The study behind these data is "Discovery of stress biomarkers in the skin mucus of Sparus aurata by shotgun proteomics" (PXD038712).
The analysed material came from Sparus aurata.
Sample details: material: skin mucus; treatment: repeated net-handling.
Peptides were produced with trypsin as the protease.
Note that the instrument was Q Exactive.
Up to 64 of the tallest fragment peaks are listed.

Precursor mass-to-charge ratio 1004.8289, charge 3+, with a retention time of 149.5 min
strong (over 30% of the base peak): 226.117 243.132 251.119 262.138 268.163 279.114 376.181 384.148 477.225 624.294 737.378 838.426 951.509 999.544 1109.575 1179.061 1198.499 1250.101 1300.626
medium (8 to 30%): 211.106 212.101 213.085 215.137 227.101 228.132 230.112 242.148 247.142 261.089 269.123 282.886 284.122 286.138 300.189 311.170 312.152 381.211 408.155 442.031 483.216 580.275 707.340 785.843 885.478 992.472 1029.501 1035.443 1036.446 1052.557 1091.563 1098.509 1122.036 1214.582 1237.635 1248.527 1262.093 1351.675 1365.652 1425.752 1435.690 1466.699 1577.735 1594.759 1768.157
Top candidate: FMESLVVADIAELQDNQGTLTLFTNDK (firm)
Modified residues: none
Intensity explained: 50%
Protein match: Aminomethyltransferase (AMT, A0A671YXI7)
Position in protein: 116-142
Species: Sparus aurata
Identified fragments: 262.138 y(2) +DK, 376.181 y(3) +N, 477.225 y(4) +T, 624.294 y(5) +F, 737.378 y(6) +L, 838.426 y(7) +T, 951.509 y(8) +L, 1052.557 y(9) +T, 1109.575 y(10) +G, 1237.635 y(11) +Q, 1351.675 y(12) +N, 1466.699 y(13) +D, 1594.759 y(14) +Q, 279.114 b(2) +FM, 408.155 b(3) +E, 707.340 b(6) +SLV, 992.472 b(9) +VAD, 230.112 y(4)-H2O 2+, 1091.563 y(10)-H2O, 1577.735 y(14)-NH3, 251.119 a(2), 215.137 internal-TL, 242.148 internal-LQ, 243.132 internal-EL, 261.089 internal-ME, 286.138 internal-VAD, 300.189 internal-SLV